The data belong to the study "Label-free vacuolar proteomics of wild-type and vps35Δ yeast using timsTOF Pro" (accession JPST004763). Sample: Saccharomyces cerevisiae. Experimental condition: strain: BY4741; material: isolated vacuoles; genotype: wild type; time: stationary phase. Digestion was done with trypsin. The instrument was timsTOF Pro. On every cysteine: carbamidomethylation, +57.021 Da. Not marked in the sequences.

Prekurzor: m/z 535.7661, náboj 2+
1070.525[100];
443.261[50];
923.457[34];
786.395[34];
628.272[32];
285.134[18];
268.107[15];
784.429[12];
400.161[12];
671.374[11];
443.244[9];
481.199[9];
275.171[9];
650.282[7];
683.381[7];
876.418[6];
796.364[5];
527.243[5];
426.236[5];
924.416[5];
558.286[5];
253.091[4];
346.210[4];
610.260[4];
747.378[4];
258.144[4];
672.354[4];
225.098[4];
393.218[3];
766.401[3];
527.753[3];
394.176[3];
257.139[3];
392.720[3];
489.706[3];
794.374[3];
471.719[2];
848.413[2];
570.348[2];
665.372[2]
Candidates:
- FHDLDPAQK (99%)
Molecular formula: C48H71N13O15 | Calculated monoisotopic mass: 1069.5193 Da | Mass error: -1.5 ppm | Matched intensity: 76% | Cleavages seen: 8 of 8 | Species: Saccharomyces cerevisiae | Observed mass: 1069.518 Da
Peak annotations: int HD-CO at 225.10, int HD at 253.09, a2 at 257.14, y2-NH3 at 258.14, y2 at 275.17, b2 at 285.13, y3 at 346.21, b3 at 400.16, y4-NH3 at 426.24, y4 at 443.26, y5 at 558.29, b5-H2O at 610.26, b5 at 628.27, y6 at 671.37, y7 at 786.40, b7 at 796.36, y8 at 923.46, b8 at 924.42, prec at 1070.53